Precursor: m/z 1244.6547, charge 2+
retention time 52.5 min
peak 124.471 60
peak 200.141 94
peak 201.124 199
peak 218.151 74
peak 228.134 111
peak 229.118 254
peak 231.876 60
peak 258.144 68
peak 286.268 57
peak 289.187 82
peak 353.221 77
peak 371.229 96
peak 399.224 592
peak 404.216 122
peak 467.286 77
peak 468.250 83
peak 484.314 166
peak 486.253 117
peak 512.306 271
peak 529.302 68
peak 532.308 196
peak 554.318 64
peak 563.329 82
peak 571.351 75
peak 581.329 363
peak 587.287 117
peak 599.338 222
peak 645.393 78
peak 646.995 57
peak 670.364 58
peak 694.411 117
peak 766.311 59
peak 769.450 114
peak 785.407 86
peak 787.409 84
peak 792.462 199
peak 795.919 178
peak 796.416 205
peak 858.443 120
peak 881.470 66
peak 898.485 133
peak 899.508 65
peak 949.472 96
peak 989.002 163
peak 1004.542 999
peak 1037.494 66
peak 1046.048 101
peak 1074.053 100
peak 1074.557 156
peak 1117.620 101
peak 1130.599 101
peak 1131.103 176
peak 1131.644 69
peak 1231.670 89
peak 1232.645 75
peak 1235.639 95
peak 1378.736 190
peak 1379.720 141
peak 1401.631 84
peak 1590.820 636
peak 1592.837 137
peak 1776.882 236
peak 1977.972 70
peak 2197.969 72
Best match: DIIGLSLGEPDFNIPDFIKDAAK
Confidence in the match: 0.99
Alternative assignments: n/a
Mods: none
Elemental formula: C114H178N26O36
Calculated mass: 2487.2897 Da
Matched intensity: 75%
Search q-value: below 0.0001
Protein match: Aminotransferase (Celly_0638, F0RB71)
Observed mass: 2487.295 Da
Ions assigned: 218.151 y2, 289.187 y3, 404.216 y4, 532.308 y5, 645.393 y6, 792.462 y7, 1004.542 y9, 1117.620 y10, 1231.670 y11, 1378.736 y12, 1590.820 y14, 795.919 y14^2, 1776.882 y16, 989.002 y18^2, 1074.053 y20^2, 1130.599 y21^2, 229.118 b2, 399.224 b4, 512.306 b5, 599.338 b6, 769.450 b8, 898.485 b9, 200.141 y2-18, 581.329 b6-18, 694.411 b7-18, 201.124 a2, 371.229 a4, 484.314 a5, 1235.639 parent-18^2, 228.134 int. NI, 258.144 int. GLS, 587.287 int. PDFNI, 796.416 y14^2+i, 1074.557 y20^2+i, 1131.103 y21^2+i

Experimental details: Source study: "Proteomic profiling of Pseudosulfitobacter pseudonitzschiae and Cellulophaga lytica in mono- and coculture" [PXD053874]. The study's record names Cellulophaga lytica and Pseudosulfitobacter pseudonitzschiae. Recorded for this sample: material: cells from agar colonies; medium: RMAR agar (1.2% agar). Protein digestion was performed with trypsin. Data were collected with HCD fragmentation on Orbitrap Exploris 480.